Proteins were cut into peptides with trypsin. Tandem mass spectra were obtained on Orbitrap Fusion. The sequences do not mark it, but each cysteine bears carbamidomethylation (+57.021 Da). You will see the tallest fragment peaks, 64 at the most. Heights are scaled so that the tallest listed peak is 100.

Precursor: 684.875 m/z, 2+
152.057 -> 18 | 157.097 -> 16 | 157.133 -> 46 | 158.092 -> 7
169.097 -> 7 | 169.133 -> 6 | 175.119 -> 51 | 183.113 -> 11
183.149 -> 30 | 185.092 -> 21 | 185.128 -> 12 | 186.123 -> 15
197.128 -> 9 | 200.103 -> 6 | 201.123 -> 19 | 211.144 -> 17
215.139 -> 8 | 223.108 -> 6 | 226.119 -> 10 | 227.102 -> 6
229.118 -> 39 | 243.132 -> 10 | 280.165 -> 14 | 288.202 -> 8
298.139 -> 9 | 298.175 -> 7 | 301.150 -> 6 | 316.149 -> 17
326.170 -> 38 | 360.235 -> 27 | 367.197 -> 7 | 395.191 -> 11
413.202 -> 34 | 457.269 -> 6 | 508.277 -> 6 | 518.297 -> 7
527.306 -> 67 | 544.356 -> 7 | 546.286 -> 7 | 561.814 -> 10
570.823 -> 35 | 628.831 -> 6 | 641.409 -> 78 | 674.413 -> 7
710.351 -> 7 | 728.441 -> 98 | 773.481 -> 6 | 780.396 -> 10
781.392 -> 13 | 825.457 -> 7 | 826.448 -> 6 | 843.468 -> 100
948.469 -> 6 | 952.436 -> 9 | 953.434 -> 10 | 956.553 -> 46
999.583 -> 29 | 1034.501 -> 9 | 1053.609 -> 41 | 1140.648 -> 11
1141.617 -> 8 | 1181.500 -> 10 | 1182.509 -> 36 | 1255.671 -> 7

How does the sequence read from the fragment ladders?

For precursor m/z 684.875 and charge 2+: neutral mass 1367.735 Da.

For the y series, read from the C-terminus and start from water plus a proton (19.018):
y1 175.119: +156.101 = R
y3 360.235: +185.116 = a gap that may be G + K (this step gives no order)
y5 544.356: +184.121 = a gap that may be A + L/I (this step gives no order)
y6 641.409: +97.053 = P
y7 728.441: +87.032 = S
y8 843.468: +115.027 = D
y9 956.553: +113.085 = L/I
y10 1053.609: +97.056 = P
y12 1255.671: +202.062 = a gap that may be A + M, or D + S (this step gives no order)
Subtracting the last y ion from MH+: 113.07 = L/I

b-ion ladder, read starting at the N-terminus, from a single proton (1.007):
b2 229.118: +228.111 = a gap that may be D + L/I, or E + V, or M + P (this step gives no order)
b3 316.149: +87.031 = S
b4 413.202: +97.053 = P

From b 229.118, y 1255.671 and the neutral mass: 115.04 = D

Together the steps give LDSPLDSP[184.121][185.116]R, with each open stretch written as its mass. L stands for leucine or isoleucine, which have the same mass.

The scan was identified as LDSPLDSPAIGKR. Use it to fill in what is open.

184.121: AI, 184.121 by calculation
185.116: GK, 185.116 by calculation
Calculated mass 1367.741 Da; observed 1367.735 Da.

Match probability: 99%
Interpreted peaks:
157.097	internal SP-CO
157.133	internal AI-CO
158.092	y1-NH3
169.097	internal PA
175.119	y1
183.149	internal PL-CO
185.092	internal SP
185.128	internal AI
186.123	internal GK
201.123	a2
211.144	internal PL
229.118	b2
280.165	internal SPL-H2O
298.139	b3-H2O
298.175	internal SPL
316.149	b3
326.170	internal PLD
360.235	y3
395.191	b4-H2O
413.202	b4
508.277	b5-H2O
518.297	y10-H2O++
527.306	y10++
544.356	y5
561.814	y11-H2O++
570.823	y11++
641.409	y6
728.441	y7
825.457	y8-H2O
826.448	y8-NH3
843.468	y8
956.553	y9
1053.609	y10
1255.671	y12